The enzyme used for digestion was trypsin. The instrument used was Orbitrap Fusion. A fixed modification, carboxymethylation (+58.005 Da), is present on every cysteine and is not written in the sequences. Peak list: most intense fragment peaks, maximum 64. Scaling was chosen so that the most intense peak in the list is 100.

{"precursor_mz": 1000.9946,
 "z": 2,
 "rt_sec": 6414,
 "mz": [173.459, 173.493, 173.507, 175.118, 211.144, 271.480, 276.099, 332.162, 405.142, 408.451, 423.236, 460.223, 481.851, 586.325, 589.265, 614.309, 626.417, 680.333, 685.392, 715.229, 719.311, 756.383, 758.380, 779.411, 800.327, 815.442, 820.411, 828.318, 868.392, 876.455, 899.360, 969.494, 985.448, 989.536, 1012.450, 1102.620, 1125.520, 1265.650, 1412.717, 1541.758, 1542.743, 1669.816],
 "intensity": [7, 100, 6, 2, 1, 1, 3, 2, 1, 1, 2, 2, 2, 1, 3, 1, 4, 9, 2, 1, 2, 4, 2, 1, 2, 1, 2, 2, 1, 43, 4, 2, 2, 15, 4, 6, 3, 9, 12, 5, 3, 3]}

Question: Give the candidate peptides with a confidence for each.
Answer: LAM(+15.99)QEFM(+31.99)ILPVGAETFR
Reliability: probable, 90%
Could also be: none

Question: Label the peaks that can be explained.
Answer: 876.455 = y8+ | 989.536 = y9+ | 1412.717 = y12+ | 1265.650 = y11+ | 680.333 = y6+ | 1102.620 = y10+ | 1541.758 = y13+ | 1012.450 = b8+ | 899.360 = b7+ | 1669.816 = y14+ | 276.099 = internal M(+15.99)Q | 1125.520 = b9+ | 589.265 = b5+ | 423.236 = y3+ | 460.223 = b4+ | 332.162 = b3+ | 175.118 = y1+ | 719.311 = b6-NH3+ | 779.411 = y7+ | 405.142 = internal M(+15.99)QE | 211.144 = internal LP